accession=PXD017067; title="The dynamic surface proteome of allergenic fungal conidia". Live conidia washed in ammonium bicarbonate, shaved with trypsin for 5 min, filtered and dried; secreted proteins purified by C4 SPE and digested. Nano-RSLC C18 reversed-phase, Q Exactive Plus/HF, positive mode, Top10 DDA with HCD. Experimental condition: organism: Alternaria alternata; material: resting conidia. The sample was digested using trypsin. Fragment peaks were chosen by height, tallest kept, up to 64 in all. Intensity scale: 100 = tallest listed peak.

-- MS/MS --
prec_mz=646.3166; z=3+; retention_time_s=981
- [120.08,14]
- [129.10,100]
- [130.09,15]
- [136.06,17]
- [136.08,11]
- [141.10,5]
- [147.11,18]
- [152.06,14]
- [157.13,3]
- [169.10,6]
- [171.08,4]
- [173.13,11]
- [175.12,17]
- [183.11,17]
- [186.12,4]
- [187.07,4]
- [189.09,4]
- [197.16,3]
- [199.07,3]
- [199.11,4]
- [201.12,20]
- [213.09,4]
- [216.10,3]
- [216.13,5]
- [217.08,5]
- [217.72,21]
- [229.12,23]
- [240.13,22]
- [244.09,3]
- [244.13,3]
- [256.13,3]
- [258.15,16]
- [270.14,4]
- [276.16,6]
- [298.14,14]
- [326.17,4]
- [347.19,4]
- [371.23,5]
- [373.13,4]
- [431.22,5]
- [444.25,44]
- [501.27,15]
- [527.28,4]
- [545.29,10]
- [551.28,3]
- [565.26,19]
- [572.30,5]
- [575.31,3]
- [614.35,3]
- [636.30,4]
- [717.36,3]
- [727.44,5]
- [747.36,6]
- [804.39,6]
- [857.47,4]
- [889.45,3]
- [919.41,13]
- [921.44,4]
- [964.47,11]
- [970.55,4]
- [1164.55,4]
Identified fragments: 147.11 [y1 +K] | 276.16 [y2 +E] | 347.19 [y3 +A] | 444.25 [y4 +P] | 545.29 [y5 +T] | 964.47 [y9] | 717.36 [y13++] | 804.39 [y15++ +SS] | 229.12 [b2 +ID] | 747.36 [b14++] | 129.10 [y1-H2O] | 130.09 [y1-NH3] | 258.15 [y2-H2O] | 527.28 [y5-H2O] | 201.12 [a2] | 270.14 [int TPA] | 298.14 [int PAE] | 120.08 [F immonium] | 136.08 [Y immonium]
Top candidate: IDTSSKFGHGAYQTPAEK, 0.99
PTMs: none | Calculated monoisotopic mass: 1935.9327 Da | Precursor mass error: -2.4 ppm | Bonds covered: 9 of 17 | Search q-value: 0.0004 | Peptide ends: one end was not made by the enzyme